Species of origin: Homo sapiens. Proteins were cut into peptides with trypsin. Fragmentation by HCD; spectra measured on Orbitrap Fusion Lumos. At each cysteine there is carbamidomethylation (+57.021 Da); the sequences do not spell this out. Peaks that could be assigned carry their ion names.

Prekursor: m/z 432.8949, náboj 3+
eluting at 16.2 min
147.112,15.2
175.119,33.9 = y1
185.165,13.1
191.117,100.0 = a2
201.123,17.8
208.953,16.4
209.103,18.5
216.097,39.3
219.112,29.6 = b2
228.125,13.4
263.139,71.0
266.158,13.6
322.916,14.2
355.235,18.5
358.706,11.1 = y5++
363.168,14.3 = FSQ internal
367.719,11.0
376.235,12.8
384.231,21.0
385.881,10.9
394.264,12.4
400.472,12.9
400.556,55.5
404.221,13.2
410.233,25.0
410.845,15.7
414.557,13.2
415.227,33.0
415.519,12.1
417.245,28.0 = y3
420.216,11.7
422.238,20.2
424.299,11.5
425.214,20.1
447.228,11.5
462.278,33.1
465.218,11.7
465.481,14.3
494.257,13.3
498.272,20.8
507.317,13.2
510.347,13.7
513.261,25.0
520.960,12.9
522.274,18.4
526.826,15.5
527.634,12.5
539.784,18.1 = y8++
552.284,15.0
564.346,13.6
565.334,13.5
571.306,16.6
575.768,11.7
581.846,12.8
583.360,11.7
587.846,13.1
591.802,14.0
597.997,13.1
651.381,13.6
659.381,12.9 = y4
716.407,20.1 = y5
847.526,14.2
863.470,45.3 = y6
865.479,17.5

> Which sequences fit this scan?
AFSQFGK[+114.0429]LER (0.99)

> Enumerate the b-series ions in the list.
b2.

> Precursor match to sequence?
A theoretical m/z of 432.8947 puts the error at +0.5 ppm.

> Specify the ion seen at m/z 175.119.
At m/z 175.119 the ion is y1, which denotes the last residue (R), charge 1+.

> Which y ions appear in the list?
y1, y3, y4, y5, y6 and y8.